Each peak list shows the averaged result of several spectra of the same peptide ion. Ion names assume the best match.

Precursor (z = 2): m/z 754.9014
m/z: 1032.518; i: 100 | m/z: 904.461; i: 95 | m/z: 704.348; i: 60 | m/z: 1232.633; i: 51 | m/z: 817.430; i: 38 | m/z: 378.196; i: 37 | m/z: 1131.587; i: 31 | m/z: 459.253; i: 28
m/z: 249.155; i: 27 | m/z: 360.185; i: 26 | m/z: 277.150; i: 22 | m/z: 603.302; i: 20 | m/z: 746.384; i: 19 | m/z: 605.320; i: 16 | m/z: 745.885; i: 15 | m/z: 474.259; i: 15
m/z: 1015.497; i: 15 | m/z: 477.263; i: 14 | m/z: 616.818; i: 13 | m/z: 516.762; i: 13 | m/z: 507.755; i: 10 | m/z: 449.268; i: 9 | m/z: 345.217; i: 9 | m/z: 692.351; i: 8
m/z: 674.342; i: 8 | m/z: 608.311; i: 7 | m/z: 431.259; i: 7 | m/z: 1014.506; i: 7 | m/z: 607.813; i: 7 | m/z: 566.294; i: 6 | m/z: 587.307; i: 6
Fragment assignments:
249.155	a2
277.150	b2
345.217	y3
360.185	b3-H2O
378.196	b3
449.268	a4
459.253	b4-H2O
474.259	y4
477.263	b4
507.755	y9-H2O^2+
516.762	y9^2+
566.294	y10^2+
587.307	b5-H2O
603.302	y5
605.320	b5
607.813	y11-H2O^2+
608.311	y11-NH3^2+
616.818	y11^2+
674.342	b6-H2O
692.351	b6
704.348	y6
745.885	precursor-H2O^2+
746.384	precursor-NH3^2+
817.430	y7
904.461	y8
1014.506	y9-H2O
1015.497	y9-NH3
1032.518	y9
1131.587	y10
1232.633	y11
Peptide: YITVQSLTEEGLR - 99%
Modifications: none | Elemental formula: C66H109N17O23 | Calculated mass: 1507.7882 Da | Order taken from the database: Y1-I2, G11-R13

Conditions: The sample comes from Zea mays. Fragmentation method: CID.